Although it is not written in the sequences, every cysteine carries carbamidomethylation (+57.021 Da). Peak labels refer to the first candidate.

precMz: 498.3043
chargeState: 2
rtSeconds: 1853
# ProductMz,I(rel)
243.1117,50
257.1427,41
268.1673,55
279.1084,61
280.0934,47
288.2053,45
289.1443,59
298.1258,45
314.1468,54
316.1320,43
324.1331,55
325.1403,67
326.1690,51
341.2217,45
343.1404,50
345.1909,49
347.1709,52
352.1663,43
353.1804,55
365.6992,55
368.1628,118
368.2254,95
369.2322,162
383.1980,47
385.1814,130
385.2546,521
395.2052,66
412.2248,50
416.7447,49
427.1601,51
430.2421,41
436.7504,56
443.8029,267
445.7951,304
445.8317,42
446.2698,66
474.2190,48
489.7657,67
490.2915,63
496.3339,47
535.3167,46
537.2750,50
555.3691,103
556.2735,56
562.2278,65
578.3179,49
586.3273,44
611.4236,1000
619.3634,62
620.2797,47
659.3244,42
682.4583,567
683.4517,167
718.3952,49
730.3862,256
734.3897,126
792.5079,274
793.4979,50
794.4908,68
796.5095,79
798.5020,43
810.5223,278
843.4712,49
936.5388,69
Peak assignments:
  288.2053 y2+
  314.1468 b3+
  368.1628 b4-NH3+
  368.2254 y3-NH3+
  385.1814 b4+
  385.2546 y3+
  611.4236 y5+
  682.4583 y6+
  793.4979 y7-NH3+
  810.5223 y7+
Putative IDs:
#1 ANQAILPLR (99%)
Modifications: none | Elemental formula: C44H78N14O12 | Share of listed intensity explained: 41% | From protein: DNA topoisomerase 4 subunit B (parE, Q577Z0) | Protein positions: 501-509 | Species: Brucella abortus | Neutral mass: 994.594 Da | Residues whose order the peaks leave open: A1-N2, L8-R9

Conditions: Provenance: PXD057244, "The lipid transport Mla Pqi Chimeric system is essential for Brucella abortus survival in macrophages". The sample was prepared from Brucella abortus. Sample details: material: cell lysate; extract: Strep-tag affinity pull-down of MpcA (MagStrep XT beads). The digesting enzyme was trypsin. Spectra from timsTOF Pro.